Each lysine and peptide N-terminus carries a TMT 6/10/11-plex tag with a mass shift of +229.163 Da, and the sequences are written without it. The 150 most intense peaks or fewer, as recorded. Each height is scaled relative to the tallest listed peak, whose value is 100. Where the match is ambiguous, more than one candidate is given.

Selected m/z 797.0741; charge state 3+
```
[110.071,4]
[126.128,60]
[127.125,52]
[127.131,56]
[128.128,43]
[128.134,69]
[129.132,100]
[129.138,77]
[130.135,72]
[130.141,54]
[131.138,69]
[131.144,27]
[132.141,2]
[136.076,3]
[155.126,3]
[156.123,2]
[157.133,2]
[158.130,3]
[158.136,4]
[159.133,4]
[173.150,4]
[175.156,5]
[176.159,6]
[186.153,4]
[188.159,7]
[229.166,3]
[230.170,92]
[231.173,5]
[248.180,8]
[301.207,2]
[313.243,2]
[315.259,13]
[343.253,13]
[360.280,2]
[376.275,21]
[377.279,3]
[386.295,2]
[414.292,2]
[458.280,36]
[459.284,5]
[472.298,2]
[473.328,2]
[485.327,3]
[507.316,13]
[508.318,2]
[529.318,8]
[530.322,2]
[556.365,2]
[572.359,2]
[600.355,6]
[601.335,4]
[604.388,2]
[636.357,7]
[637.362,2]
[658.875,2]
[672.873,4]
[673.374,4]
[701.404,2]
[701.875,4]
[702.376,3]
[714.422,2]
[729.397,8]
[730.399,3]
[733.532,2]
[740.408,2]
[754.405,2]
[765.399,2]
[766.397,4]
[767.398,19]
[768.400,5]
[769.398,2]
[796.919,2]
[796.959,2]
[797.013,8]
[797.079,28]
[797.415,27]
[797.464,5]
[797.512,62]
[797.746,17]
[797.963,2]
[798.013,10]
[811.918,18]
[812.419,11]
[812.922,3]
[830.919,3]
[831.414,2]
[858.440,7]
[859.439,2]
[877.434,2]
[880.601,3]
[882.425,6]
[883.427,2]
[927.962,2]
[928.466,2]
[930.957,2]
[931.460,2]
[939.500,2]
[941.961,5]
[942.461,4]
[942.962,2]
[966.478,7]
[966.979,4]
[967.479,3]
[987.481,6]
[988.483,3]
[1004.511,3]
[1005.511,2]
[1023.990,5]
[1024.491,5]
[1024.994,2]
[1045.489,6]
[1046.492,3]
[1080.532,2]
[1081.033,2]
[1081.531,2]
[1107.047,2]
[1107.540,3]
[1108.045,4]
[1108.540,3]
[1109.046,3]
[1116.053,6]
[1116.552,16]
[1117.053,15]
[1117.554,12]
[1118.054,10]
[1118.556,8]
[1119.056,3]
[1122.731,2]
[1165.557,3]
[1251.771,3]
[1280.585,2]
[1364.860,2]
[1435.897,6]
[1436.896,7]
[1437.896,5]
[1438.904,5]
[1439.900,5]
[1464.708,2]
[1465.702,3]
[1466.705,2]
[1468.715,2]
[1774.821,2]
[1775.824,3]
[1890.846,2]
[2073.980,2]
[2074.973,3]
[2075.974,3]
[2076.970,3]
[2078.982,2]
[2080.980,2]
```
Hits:
- IDAAEEEKYDMEMK (99%)
Precursor error: -6.6 ppm
Intensity explained: 77%
Backbone bonds with an ion: 13 of 13
Assignments: reporter = 126.128, reporter = 127.125, reporter = 127.131, reporter = 128.128, reporter = 128.134, reporter = 129.132, reporter = 129.138, reporter = 130.135, reporter = 130.141, reporter = 131.138, reporter = 131.144, reporter+i = 132.141, immonium Y = 136.076, intact tag = 230.170, intact tag+i = 231.173, a(1) = 315.259, b(1) = 343.253, y(1) = 376.275, y(1)+i = 377.279, b(2) = 458.280, b(2)+i = 459.284, y(2) = 507.316, y(2)+i = 508.318, b(3) = 529.318, b(3)+i = 530.322, a(4) = 572.359, b(4) = 600.355, y(3) = 636.357, y(3)+i = 637.362, b(8)(2+) = 672.873, b(8)(2+)+i = 673.374, a(5) = 701.404, y(7)(2+) = 701.875, y(7)(2+)+i = 702.376, b(5) = 729.397, b(5)+i = 730.399, b(9)(2+) = 754.405, internal EKYD = 765.399, y(8)(2+) = 766.397, y(4) = 767.398, y(4)+i = 768.400, y(4)+2i = 769.398, prec(3+) = 797.079, prec(3+)+i = 797.415, prec(3+)+2i = 797.746, b(10)(2+) = 811.918, b(10)(2+)+i = 812.419, b(10)(2+)+2i = 812.922, y(9)(2+) = 830.919, y(9)(2+)+i = 831.414, b(6) = 858.440, b(6)+i = 859.439, b(11)(2+) = 877.434, y(5) = 882.425, y(5)+i = 883.427, y(11)(2+) = 930.957, y(11)(2+)+i = 931.460, b(12)(2+) = 941.961, b(12)(2+)+i = 942.461, b(12)(2+)+2i = 942.962, y(12)(2+) = 966.478, y(12)(2+)+i = 966.979, y(12)(2+)+2i = 967.479, b(7) = 987.481, b(7)+i = 988.483, y(13)(2+) = 1023.990, y(13)(2+)+i = 1024.491, y(13)(2+)+2i = 1024.994, y(6) = 1045.489, y(6)+i = 1046.492
Apparently also in the isolation window: IEEIFKK [z=2] - b(2) = 472.298, b(3) = 601.335, b(4) = 714.422, y(2) = 733.532, y(3) = 880.601, y(5) = 1122.731, y(6) = 1251.771

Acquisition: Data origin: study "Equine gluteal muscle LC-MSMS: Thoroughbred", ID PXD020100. This sample is of Equus caballus origin. The study asks which muscle proteins and pathways underlie susceptibility to recurrent exertional rhabdomyolysis in Thoroughbred racehorses. Gluteus medius biopsies from race-trained mares taken after exercise were compared between healthy controls and RER-susceptible horses (between episodes) by TMT-labelled quantitative proteomics; dantrolene-treated susceptible horses were studied by RNA-seq. The single deposited run is a merged TMT11 multiplex containing all samples. Snap-frozen gluteus medius lysed in RIPA with protease inhibitors, FASP trypsin digestion, TMT11 labelling, fractionation, 125 min PepMap RSLC nanoLC, Q Exactive HF-X, top-20 HCD (120k MS1, 45k MS2). Experimental condition: strain: Thoroughbred; material: gluteus medius muscle; mixed groups: 5 RER-susceptible and 5 control horses in one TMT11 multiplex. Enzymatic digestion was performed using trypsin.